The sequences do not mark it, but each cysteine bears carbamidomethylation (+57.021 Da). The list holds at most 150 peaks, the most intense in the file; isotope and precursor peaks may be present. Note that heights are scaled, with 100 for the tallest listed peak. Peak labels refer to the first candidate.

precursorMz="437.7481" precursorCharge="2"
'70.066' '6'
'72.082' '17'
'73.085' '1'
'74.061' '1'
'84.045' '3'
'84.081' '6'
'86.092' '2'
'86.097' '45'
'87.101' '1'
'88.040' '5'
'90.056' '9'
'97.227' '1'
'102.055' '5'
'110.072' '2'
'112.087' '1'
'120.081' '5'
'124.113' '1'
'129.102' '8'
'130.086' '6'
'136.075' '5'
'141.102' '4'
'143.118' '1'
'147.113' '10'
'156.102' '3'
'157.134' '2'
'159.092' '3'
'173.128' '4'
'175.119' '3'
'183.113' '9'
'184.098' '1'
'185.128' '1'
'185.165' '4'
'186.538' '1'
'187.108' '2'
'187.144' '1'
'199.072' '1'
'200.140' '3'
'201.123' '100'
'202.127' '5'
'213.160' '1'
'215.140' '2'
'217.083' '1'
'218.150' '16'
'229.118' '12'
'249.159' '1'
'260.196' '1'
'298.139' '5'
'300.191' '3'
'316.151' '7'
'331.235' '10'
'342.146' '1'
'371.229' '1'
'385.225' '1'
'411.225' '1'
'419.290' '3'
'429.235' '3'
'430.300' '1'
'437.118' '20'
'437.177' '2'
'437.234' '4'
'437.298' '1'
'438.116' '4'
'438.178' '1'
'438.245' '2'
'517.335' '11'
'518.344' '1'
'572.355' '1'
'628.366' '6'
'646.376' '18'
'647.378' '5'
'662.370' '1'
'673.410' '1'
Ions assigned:
72.082	V immonium
73.085	V immonium iso1
84.045	E-H2O immonium
84.081	K-NH3 immonium
86.097	L/I immonium
87.101	L/I immonium iso1
88.040	a1
102.055	E immonium
129.102	y1-H2O
130.086	y1-NH3
147.113	y1
157.134	LA-CO internal
185.128	LA internal
185.165	VL-CO internal
187.108	SV internal
199.072	ES-H2O internal
200.140	y2-H2O
201.123	a2
202.127	a2 iso1
213.160	VL internal
217.083	ES internal
218.150	y2
229.118	b2
298.139	ESV-H2O internal
300.191	SVL internal
316.151	ESV internal
331.235	y3
371.229	y7-H2O²⁺
429.235	precursor-NH3²⁺
430.300	y4
517.335	y5
518.344	y5 iso1
628.366	y6-H2O
646.376	y6
647.378	y6 iso1
Interpretation: DLESVLAK (99%)
PTMs: none | Elemental formula: C38H67N9O14 | Explained intensity: 74% | Bond coverage: 6 of 7 | Neutral mass: 873.482 Da | Order not shown by the fragments: D1-L2

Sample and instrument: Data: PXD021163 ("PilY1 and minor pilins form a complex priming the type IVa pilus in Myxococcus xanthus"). Source organism: Myxococcus xanthus DK 1622. The sample: strain: DK1622 derivative. The protease used was trypsin. The peptides were measured on Q Exactive.